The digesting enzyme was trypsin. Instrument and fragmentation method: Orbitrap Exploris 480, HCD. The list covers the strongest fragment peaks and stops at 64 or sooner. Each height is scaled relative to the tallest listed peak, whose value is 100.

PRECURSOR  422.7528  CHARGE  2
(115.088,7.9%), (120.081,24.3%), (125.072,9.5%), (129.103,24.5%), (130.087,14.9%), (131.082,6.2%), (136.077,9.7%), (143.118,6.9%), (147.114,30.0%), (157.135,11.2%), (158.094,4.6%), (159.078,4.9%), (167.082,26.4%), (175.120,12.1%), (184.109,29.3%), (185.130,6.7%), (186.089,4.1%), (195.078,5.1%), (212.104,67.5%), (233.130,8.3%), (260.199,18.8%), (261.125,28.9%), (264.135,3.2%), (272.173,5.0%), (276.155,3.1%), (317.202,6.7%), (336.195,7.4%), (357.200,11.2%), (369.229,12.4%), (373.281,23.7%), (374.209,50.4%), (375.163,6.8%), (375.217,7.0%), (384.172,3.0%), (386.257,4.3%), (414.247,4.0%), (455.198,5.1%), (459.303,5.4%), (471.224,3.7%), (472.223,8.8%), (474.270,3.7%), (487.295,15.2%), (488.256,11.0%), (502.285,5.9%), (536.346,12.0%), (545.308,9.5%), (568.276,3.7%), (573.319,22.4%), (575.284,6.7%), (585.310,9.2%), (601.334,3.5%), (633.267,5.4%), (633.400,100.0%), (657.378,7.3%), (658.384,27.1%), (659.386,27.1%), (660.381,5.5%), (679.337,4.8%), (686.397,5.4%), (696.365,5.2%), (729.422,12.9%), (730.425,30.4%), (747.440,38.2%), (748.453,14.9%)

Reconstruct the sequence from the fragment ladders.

The precursor at m/z 422.7528 with charge 2+ has a neutral mass of 843.491 Da.

y ions, from the C-terminus, starting at water plus a proton (19.018):
y1 147.114: +128.096 = K
y2 260.199: +113.085 = L/I
y3 373.281: +113.082 = L/I
y4 536.346: +163.065 = Y
y5 633.400: +97.054 = P
y6 747.440: +114.040 = N
Going from the last y ion to the whole peptide (MH+): 97.06 = P

Beginning at a proton (1.007), read the b ions from the N-terminus:
b2 212.104: +211.097 = a gap (could be N + P, in either order)
b4 472.223: +260.119 = a gap (could be L/I + M(+15.99), or P + Y, in either order)
b5 585.310: +113.087 = L/I
The last b ion falls 241.18 short of MH+ minus water, which corresponds to a gap (could be K + L/I, in either order)

Match: PNPYLLK, calculated mass 843.485 Da. These steps cannot tell L from I.

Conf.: 99%
Fragment matches: y1-H2O at 129.10, y1-NH3 at 130.09, imm(Y) at 136.08, y1 at 147.11, a2 at 184.11, b2-NH3 at 195.08, b2 at 212.10, internal PY-CO at 233.13, y2 at 260.20, internal PY at 261.13, y5^2 at 317.20, y3 at 373.28, internal PYL at 374.21, b4-NH3 at 455.20, b4 at 472.22, internal PYLL at 487.30, y4 at 536.35, b5-NH3 at 568.28, b5 at 585.31, y5 at 633.40, y6-NH3 at 730.43, y6 at 747.44